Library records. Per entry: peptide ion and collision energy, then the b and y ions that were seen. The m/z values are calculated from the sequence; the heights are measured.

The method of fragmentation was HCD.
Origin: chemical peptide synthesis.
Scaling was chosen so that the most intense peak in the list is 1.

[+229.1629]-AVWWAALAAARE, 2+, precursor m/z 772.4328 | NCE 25
301.2073, 0.006 b1
304.1616, 0.001 y2
375.1987, 0.001 y3
400.2757, 0.008 b2
446.2358, 0.001 y4
517.2729, 0.001 y5
586.3550, 0.004 b3
630.3569, 0.001 y6
698.9062, 0.005 b11++
701.3940, 0.002 y7
772.4312, 1.000 y8
843.4715, 0.002 b5
914.5086, 0.002 b6
958.5105, 0.003 y9
1027.5927, 0.001 b7
1144.5898, 0.004 y10
1169.6669, 0.001 b9
1243.6582, 0.002 y11

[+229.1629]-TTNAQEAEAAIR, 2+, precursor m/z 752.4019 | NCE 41
175.1190, 1.000 y1
288.2030, 0.110 y2
331.2179, 0.360 b1
359.2401, 0.110 y3
430.2773, 0.680 y4
432.2656, 0.180 b2
546.3085, 0.510 b3
559.3198, 0.090 y5
617.3456, 0.450 b4
630.3569, 0.430 y6
745.4042, 0.460 b5
759.3995, 0.120 y7
874.4468, 0.420 b6
887.4581, 0.110 y8
945.4839, 0.220 b7
958.4952, 0.170 y9
1072.5382, 0.140 y10
1074.5265, 0.250 b8
1145.5636, 0.150 b9
1173.5858, 0.210 y11
1216.6007, 0.080 b10

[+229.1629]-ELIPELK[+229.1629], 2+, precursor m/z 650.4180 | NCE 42
359.2128, 0.880 b1
376.2757, 0.330 y1
472.2969, 1.000 b2
489.3598, 0.230 y2
585.3809, 0.390 b3
618.4024, 0.060 y3
715.4551, 0.630 y4
811.4763, 0.040 b5
828.5392, 0.050 y5
941.6233, 0.020 y6

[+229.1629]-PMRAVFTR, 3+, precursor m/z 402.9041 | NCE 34
175.1190, 0.860 y1
212.1212, 0.050 y3++
261.6554, 0.030 y4++
276.1666, 0.250 y2
307.6859, 0.580 b3++
327.2230, 0.040 b1
343.2045, 0.140 b4++
375.2245, 0.080 y6++
392.7387, 0.400 b5++
423.2350, 1.000 y3
440.7447, 0.080 y7++
458.2635, 0.420 b2
466.2729, 0.440 b6++
522.3035, 0.450 y4
593.3406, 0.620 y5

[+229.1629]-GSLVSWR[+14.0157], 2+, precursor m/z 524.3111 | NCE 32
189.1346, 1.000 y1
287.1917, 0.110 b1
374.2237, 0.150 b2
375.2139, 0.090 y2
462.2459, 0.060 y3
487.3078, 0.380 b3
561.3143, 0.080 y4
586.3762, 0.630 b4
673.4082, 0.970 b5
674.3984, 0.400 y5
761.4304, 0.090 y6
859.4875, 0.280 b6

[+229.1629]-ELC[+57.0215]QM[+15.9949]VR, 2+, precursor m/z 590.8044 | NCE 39
175.1190, 1.000 y1
274.1874, 0.250 y2
359.2128, 0.510 b1
421.2228, 0.010 y3
472.2969, 0.370 b2
549.2814, 0.020 y4
632.3275, 0.290 b3
709.3120, 0.020 y5
760.3861, 0.300 b4
822.3961, 0.030 y6
907.4215, 0.040 b5
1006.4899, 0.020 b6